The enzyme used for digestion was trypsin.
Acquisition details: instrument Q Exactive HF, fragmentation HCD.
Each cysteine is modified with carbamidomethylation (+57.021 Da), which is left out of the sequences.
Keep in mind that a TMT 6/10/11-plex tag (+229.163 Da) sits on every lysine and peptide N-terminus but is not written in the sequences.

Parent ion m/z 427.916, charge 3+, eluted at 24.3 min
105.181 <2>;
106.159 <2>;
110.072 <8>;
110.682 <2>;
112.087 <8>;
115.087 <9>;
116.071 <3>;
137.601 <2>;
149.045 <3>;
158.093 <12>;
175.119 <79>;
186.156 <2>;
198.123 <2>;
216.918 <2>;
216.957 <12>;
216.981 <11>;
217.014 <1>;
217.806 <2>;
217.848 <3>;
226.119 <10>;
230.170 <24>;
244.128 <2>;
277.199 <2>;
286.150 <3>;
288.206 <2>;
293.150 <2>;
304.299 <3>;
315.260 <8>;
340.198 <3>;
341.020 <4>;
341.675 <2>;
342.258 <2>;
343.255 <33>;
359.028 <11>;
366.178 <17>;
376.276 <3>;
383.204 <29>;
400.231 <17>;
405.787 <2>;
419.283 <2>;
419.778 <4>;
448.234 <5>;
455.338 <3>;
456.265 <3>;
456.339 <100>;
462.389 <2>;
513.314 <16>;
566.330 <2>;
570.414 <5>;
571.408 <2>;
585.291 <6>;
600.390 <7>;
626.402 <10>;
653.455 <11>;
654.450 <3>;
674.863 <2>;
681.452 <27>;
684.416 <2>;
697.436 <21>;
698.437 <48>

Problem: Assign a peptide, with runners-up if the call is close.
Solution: VTIGPHCIR
Confidence: 95%
Other candidates: -

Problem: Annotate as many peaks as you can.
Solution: 175.119 (y1); 230.170 (intact tag); 697.436 (b5); 158.093 (y1-NH3); 112.087 (R-NH3 immonium); 110.072 (H immonium); 600.390 (b4); 585.291 (y4); 448.234 (y3); 293.150 (y4++); 288.206 (y2); 341.675 (y5++)

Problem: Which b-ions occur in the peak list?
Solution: b4 and b5.

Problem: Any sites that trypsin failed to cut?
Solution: No, none.

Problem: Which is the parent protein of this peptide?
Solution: Complement C5 (C5, P08650), residues 722 to 730 (shared; other genes: 1).

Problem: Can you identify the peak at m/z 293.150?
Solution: That peak, m/z 293.150, is y4++: the last 4 residues (HCIR), charge 2+.